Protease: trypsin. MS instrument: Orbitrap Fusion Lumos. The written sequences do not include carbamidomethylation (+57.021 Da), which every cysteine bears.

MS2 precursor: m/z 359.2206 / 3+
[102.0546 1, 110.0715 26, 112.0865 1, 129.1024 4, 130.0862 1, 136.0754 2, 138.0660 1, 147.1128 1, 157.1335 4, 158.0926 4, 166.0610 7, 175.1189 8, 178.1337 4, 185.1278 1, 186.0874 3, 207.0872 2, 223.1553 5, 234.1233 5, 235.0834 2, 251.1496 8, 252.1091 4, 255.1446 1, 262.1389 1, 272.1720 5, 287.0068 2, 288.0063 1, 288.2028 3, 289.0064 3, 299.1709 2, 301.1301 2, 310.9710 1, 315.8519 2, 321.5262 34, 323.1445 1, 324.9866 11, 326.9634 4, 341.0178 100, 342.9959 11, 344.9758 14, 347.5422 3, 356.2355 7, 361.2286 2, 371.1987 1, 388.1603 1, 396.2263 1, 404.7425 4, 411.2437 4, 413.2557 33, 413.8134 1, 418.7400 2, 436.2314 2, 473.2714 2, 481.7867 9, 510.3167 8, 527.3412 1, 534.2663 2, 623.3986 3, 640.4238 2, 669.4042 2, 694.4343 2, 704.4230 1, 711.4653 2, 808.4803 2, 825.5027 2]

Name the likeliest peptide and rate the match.
LHNAIVRPR - 99%

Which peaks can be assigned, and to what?
110.0715 -> immonium H | 112.0865 -> immonium R-17 | 158.0926 -> y(1)-17 | 175.1189 -> y(1) | 223.1553 -> a(2) | 251.1496 -> b(2) | 255.1446 -> y(2)-17 | 272.1720 -> y(2) | 299.1709 -> internal NAI | 321.5262 -> y(8)^3+ | 323.1445 -> internal HNA | 356.2355 -> y(6)^2+ | 404.7425 -> y(7)-17^2+ | 411.2437 -> y(3)-17 | 413.2557 -> y(7)^2+ | 436.2314 -> b(4) | 473.2714 -> y(8)-17^2+ | 481.7867 -> y(8)^2+ | 510.3167 -> y(4)-17 | 527.3412 -> y(4) | 623.3986 -> y(5)-17 | 640.4238 -> y(5) | 694.4343 -> y(6)-17 | 711.4653 -> y(6) | 808.4803 -> y(7)-17 | 825.5027 -> y(7)